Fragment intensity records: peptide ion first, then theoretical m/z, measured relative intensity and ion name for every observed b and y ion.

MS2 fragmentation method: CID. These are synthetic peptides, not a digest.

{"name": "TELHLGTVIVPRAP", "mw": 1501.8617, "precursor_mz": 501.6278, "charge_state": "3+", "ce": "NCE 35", "data": [[172.108, 1, "y3²⁺"], [187.108, 1, "y2"], [220.634, 7, "y4²⁺"], [231.098, 1, "b2"], [241.124, 1, "b4²⁺"], [270.169, 7, "y5²⁺"], [326.711, 4, "y6²⁺"], [343.209, 2, "y3"], [344.182, 1, "b3"], [376.245, 1, "y7²⁺"], [426.235, 9, "b8²⁺"], [426.769, 4, "y8²⁺"], [440.262, 100, "y4"], [455.279, 6, "y9²⁺"], [481.241, 4, "b4"], [482.777, 29, "b9²⁺"], [511.821, 1, "y10²⁺"], [532.311, 49, "b10²⁺"], [539.330, 18, "y5"], [580.351, 1, "y11²⁺"], [580.837, 1, "b11²⁺"], [594.325, 1, "b5"], [636.893, 4, "y12²⁺"], [651.346, 1, "b6"], [652.414, 10, "y6"], [701.414, 1, "y13²⁺"], [751.482, 1, "y7"], [752.394, 3, "b7"], [851.462, 12, "b8"], [852.530, 7, "y8"], [964.546, 14, "b9"], [1063.615, 2, "b10"]]}

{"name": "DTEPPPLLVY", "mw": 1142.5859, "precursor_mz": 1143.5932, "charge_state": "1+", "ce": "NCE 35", "data": [[443.177, 1, "b4"], [507.318, 1, "y4"], [540.230, 1, "b5"], [604.370, 1, "y5"], [637.283, 1, "b6"], [701.423, 5, "y6"], [750.367, 3, "b7"], [798.476, 100, "y7"], [863.451, 19, "b8"], [927.519, 4, "y8"], [962.519, 27, "b9"], [1028.566, 1, "y9"]]}

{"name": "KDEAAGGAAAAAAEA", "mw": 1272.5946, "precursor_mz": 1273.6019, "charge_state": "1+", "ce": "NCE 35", "data": [[373.172, 1, "b3"], [444.209, 1, "b4"], [515.246, 4, "b5"], [572.267, 3, "b6"], [629.289, 4, "b7"], [645.320, 1, "y8"], [700.326, 15, "b8"], [702.342, 1, "y9"], [759.363, 2, "y10"], [771.363, 21, "b9"], [830.400, 2, "y11"], [842.400, 34, "b10"], [901.437, 1, "y12"], [913.437, 47, "b11"], [984.474, 72, "b12"], [1030.480, 2, "y13"], [1055.512, 62, "b13"], [1145.507, 1, "y14"], [1184.554, 100, "b14"]]}

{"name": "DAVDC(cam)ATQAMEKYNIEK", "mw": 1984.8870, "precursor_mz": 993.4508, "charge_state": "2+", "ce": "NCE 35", "data": [[286.140, 1, "b3"], [389.239, 7, "y3"], [401.167, 4, "b4"], [503.282, 14, "y4"], [561.197, 5, "b5"], [563.284, 3, "y9²⁺"], [627.313, 2, "y10²⁺"], [632.234, 9, "b6"], [660.782, 3, "b12²⁺"], [666.346, 27, "y5"], [677.837, 7, "y11²⁺"], [713.356, 3, "y12²⁺"], [733.282, 14, "b7"], [742.313, 4, "b13²⁺"], [793.371, 81, "y13²⁺"], [794.441, 46, "y6"], [799.335, 9, "b14²⁺"], [850.885, 39, "y14²⁺"], [855.877, 18, "b15²⁺"], [861.341, 74, "b8"], [900.419, 23, "y15²⁺"], [920.398, 17, "b16²⁺"], [923.483, 28, "y7"], [932.378, 25, "b9"], [935.937, 100, "y16²⁺"], [1054.524, 43, "y8"], [1063.418, 9, "b10"], [1125.561, 67, "y9"], [1192.461, 14, "b11"], [1253.620, 23, "y10"], [1320.556, 3, "b12"], [1354.667, 39, "y11"], [1425.704, 20, "y12"], [1483.619, 18, "b13"], [1585.735, 6, "y13"], [1597.662, 11, "b14"], [1700.762, 8, "y14"], [1710.746, 15, "b15"], [1799.830, 1, "y15"], [1839.789, 8, "b16"]]}

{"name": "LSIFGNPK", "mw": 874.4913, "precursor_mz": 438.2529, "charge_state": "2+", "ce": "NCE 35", "data": [[147.113, 1, "y1"], [201.123, 33, "b2"], [244.166, 3, "y2"], [281.653, 1, "y5²⁺"], [314.207, 7, "b3"], [338.195, 52, "y6²⁺"], [358.208, 3, "y3"], [381.711, 2, "y7²⁺"], [415.230, 47, "y4"], [461.276, 9, "b4"], [518.297, 1, "b5"], [562.298, 100, "y5"], [632.340, 1, "b6"], [675.382, 100, "y6"], [729.393, 1, "b7"], [762.414, 22, "y7"]]}

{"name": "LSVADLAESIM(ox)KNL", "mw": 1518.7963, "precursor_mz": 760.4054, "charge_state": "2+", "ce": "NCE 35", "data": [[246.145, 3, "y2"], [300.192, 4, "b3"], [371.229, 4, "b4"], [374.240, 46, "y3"], [461.239, 4, "y8²⁺"], [486.256, 9, "b5"], [521.275, 12, "y4"], [575.295, 3, "y10²⁺"], [599.340, 11, "b6"], [610.813, 7, "y11²⁺"], [634.359, 8, "y5"], [637.837, 16, "b12²⁺"], [660.347, 7, "y12²⁺"], [670.377, 10, "b7"], [694.858, 100, "b13²⁺"], [703.863, 25, "y13²⁺"], [721.391, 17, "y6"], [799.420, 10, "b8"], [850.434, 15, "y7"], [886.452, 8, "b9"], [921.471, 15, "y8"], [999.536, 9, "b10"], [1034.555, 9, "y9"], [1146.571, 11, "b11"], [1149.582, 9, "y10"], [1220.619, 8, "y11"], [1274.666, 16, "b12"], [1319.688, 1, "y12"], [1388.709, 2, "b13"], [1406.720, 1, "y13"]]}

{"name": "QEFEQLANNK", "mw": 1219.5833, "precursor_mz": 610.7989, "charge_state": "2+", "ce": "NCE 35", "data": [[258.108, 31, "b2"], [261.156, 26, "y2"], [280.164, 6, "y5²⁺"], [344.193, 5, "y6²⁺"], [375.199, 74, "y3"], [405.177, 26, "b3"], [446.236, 100, "y4"], [482.248, 44, "y8²⁺"], [534.219, 35, "b4"], [559.320, 92, "y5"], [662.278, 14, "b5"], [687.378, 49, "y6"], [775.362, 15, "b6"], [816.421, 32, "y7"], [846.399, 21, "b7"], [960.442, 43, "b8"], [963.489, 54, "y8"], [1074.485, 50, "b9"], [1092.532, 20, "y9"]]}